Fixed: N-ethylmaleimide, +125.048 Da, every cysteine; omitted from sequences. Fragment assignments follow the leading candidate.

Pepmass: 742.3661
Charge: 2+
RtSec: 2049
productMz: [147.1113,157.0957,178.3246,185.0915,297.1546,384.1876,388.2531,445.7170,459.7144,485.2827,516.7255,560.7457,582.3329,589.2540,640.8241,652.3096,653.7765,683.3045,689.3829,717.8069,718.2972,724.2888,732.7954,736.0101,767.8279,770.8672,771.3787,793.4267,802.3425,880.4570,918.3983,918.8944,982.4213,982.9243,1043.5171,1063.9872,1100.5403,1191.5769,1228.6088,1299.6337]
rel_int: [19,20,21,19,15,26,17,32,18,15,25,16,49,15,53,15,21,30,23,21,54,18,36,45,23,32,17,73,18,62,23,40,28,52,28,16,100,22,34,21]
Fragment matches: 157.0957 (a2), 185.0915 (b2), 297.1546 (internal-PAQ), 384.1876 (b4), 485.2827 (y4), 582.3329 (y5), 793.4267 (y7), 880.4570 (y8), 982.4213 (b10-NH3), 1043.5171 (y9), 1100.5403 (y10), 1228.6088 (y11), 1299.6337 (y12)
Leading candidate: SPAQGYSPNPPNVR
Confidence: 99%
Modified residues: none | Chemical formula: C64H98N20O21 | Theoretical neutral mass: 1482.7215 Da | Mass error: -2.6 ppm | Bond coverage: 8 of 13 | Protein's organism: Rhodotorula toruloides | Residues the ladder does not order: S1-P2, P8-N9, P11-R14

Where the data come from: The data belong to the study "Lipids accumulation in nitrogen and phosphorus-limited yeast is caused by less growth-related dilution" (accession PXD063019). Organisms in this study: Yarrowia lipolytica and Rhodotorula toruloides. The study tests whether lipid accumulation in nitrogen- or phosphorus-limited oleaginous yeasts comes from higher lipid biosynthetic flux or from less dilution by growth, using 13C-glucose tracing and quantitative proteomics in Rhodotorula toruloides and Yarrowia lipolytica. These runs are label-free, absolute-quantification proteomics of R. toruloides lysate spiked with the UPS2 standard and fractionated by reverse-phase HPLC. The sample: strain: IFO0880; material: cells; method: label-free data-dependent acquisition, Orbitrap Fusion Lumos. Digestion: trypsin. Precursors were fragmented using HCD.